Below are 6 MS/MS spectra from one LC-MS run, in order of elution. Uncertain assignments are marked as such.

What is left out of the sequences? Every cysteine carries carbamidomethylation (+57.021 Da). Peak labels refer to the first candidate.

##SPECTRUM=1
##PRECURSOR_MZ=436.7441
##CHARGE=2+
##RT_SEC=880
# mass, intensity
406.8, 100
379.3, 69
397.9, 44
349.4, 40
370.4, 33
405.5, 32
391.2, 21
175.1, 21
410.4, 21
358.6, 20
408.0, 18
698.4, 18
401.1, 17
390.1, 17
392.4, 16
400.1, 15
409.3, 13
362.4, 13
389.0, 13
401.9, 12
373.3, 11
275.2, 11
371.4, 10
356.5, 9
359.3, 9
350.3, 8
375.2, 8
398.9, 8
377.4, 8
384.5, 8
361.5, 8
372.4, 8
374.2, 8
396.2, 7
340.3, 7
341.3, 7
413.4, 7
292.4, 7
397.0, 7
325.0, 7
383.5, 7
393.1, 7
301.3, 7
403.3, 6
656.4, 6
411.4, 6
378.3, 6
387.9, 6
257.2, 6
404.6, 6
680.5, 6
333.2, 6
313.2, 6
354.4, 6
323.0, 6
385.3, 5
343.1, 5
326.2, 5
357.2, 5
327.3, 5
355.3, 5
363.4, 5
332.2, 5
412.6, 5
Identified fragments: 175.1 y1 | 313.2 b2 | 370.4 b3 | 698.4 b7 | 409.3 b4-H2O | 680.5 b7-H2O | 371.4 b3 isotope
Plausible peptides:
- RRGGVGDR | 30%
- another sequence or form | 70%
Neutral mass: 871.474 Da

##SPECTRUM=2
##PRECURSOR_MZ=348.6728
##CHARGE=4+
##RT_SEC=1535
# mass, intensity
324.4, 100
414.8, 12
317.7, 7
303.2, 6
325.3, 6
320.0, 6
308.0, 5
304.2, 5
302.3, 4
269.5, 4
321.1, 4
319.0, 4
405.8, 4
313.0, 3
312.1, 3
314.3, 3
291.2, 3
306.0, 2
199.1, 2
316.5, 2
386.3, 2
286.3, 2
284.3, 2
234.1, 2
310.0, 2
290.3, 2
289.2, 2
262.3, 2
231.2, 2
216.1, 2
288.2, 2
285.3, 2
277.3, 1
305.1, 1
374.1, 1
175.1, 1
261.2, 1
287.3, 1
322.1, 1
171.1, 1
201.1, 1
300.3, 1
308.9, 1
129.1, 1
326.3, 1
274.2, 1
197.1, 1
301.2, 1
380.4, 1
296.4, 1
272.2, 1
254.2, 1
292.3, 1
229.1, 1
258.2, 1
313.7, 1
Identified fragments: none made
Plausible peptides: unassigned
Neutral mass: 1390.662 Da

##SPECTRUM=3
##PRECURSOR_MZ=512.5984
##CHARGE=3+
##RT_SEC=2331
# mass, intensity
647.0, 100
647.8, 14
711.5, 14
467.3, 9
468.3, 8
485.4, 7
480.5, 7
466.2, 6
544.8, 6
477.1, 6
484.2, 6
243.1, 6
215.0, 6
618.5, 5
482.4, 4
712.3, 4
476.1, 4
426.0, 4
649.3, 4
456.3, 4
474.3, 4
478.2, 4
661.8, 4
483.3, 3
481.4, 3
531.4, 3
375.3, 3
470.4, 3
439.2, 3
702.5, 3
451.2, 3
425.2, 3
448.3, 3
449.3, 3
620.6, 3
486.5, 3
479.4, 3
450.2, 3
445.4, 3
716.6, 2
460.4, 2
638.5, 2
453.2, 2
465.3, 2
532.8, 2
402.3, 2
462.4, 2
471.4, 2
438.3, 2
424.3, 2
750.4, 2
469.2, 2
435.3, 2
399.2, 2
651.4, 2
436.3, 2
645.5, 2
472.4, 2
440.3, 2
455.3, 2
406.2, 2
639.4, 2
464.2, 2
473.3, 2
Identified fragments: none made
Plausible peptides: unidentified
Neutral mass: 1534.773 Da

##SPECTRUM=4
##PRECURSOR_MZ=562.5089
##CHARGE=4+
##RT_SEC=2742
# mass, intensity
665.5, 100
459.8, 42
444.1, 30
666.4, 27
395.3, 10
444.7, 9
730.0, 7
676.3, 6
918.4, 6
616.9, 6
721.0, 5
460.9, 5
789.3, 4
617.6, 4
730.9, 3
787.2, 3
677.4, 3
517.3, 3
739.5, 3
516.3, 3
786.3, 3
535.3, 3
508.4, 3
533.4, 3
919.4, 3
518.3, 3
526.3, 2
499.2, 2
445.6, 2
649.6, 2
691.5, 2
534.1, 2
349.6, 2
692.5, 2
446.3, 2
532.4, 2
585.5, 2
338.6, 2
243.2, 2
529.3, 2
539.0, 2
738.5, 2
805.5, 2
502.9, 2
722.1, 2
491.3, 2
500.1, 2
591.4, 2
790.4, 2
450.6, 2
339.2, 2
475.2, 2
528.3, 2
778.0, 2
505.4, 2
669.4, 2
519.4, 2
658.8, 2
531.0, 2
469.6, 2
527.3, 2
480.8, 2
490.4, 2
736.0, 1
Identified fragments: 665.5 y13^2+ | 444.1 y13^3+ | 730.0 y14^2+ | 395.3 b6^2+ | 918.4 b7 | 459.8 b7^2+ | 919.4 b7 isotope
Plausible peptides:
- (pyro)-QQHQQREHSAGNGEESAKDK | 80%
- another sequence or form | 20%
Neutral mass: 2246.006 Da

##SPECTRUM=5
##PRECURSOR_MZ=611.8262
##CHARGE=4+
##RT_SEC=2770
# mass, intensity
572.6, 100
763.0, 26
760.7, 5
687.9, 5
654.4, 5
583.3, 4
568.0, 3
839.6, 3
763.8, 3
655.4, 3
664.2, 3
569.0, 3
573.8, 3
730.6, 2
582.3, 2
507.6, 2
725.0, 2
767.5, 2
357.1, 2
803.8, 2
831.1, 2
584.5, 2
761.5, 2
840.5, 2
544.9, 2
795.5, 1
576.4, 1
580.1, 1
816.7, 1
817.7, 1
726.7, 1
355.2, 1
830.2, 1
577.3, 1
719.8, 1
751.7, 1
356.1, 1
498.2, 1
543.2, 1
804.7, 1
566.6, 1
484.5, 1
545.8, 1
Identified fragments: 583.3 y5 | 654.4 y6 | 767.5 y7 | 763.0 y21^3+ | 803.8 b15^2+ | 839.6 b16^2+ | 584.5 y5 isotope
Plausible peptides:
- ASPQAFVLHHGIYANAIAVEAHK | 99%
Modified residues: none
Monoisotopic mass: 2443.2761 Da
Precursor error: -0.2 ppm
Cleavages seen: 5 of 22
Neutral mass: 2443.276 Da

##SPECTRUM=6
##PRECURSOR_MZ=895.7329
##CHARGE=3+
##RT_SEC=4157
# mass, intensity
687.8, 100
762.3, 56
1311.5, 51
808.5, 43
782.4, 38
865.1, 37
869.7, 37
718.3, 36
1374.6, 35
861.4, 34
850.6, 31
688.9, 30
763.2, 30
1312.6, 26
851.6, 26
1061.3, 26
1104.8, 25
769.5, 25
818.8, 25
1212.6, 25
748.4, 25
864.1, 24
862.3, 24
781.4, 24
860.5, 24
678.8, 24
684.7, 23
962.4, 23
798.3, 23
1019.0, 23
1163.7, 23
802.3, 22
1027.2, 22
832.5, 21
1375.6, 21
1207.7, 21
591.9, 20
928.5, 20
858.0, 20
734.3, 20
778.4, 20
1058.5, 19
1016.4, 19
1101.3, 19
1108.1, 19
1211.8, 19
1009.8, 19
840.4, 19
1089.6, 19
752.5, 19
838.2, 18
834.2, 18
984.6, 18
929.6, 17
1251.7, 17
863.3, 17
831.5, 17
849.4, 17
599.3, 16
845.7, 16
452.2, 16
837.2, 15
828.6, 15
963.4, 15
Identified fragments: none made
Plausible peptides: unidentified
Neutral mass: 2684.177 Da

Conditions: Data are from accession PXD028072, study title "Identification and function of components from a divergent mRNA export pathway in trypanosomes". Taxon: Trypanosoma cruzi Dm28c. Recorded for this sample: strain: Dm28c; treatment: pull-down bait TcSub2. The proteins underwent trypsin digestion. Instrument used: LTQ Orbitrap XL ETD. Fragment tolerance: 0.5 m/z.